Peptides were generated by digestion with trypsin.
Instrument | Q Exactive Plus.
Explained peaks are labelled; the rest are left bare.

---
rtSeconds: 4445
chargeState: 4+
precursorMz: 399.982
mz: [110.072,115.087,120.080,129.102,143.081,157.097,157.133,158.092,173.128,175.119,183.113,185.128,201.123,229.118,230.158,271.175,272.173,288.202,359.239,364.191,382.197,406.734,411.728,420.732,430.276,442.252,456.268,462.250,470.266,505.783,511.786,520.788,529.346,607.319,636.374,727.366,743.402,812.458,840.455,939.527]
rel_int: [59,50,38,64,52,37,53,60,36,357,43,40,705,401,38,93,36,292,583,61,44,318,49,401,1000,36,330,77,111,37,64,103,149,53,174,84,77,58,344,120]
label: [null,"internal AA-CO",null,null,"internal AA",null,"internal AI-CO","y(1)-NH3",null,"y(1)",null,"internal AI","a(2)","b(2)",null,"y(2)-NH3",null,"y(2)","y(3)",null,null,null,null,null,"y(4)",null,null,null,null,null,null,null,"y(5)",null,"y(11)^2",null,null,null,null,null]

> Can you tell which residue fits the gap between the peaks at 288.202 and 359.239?
Gap: 71.037 | Match: alanine (A) | Residue mass: 71.037

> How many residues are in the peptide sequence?
Peptide length = 14 residues.

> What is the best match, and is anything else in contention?
VEPSKREELVAAIR
Probability: 98%

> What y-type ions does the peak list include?
y1, y2, y3, y4, y5 and y11.